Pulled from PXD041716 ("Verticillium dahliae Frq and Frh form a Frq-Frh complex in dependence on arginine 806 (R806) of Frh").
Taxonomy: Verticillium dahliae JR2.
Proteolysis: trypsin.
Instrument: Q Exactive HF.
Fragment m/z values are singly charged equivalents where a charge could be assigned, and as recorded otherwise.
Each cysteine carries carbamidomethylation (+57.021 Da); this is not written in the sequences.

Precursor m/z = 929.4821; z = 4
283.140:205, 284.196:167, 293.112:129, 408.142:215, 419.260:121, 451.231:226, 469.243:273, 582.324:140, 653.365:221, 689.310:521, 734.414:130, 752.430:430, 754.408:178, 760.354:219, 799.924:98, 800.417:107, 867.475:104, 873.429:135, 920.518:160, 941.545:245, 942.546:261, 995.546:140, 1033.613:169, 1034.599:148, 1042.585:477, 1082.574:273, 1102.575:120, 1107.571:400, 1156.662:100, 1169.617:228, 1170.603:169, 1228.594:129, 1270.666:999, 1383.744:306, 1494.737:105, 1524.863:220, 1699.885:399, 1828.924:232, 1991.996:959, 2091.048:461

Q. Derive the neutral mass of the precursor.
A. 3713.899 Da = 4 × (m/z − 1.00728).

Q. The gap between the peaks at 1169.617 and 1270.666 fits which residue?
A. Delta = 101.049; match: threonine (T) (residue mass 101.048).

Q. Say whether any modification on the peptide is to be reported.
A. None.

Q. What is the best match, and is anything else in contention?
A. AIVPNASVPALYEDALVYETGSAITSSGALTAYSGKK (confidence 0.99)

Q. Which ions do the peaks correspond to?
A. 419.260 y4, 582.324 y5, 754.408 y7, 995.546 y10, 1082.574 y11, 1169.617 y12, 1270.666 y13, 1383.744 y14, 799.924 y17^2, 1699.885 y18, 1828.924 y19, 1991.996 y20, 2091.048 y21, 1102.575 y22^2, 284.196 b3, 653.365 b7, 752.430 b8, 920.518 b10, 1033.613 b11, 734.414 b8-H2O, 1494.737 b15-NH3, 283.140 int. PNA, 293.112 int. YE, 408.142 int. YED, 469.243 int. PNASV, 689.310 int. PALYED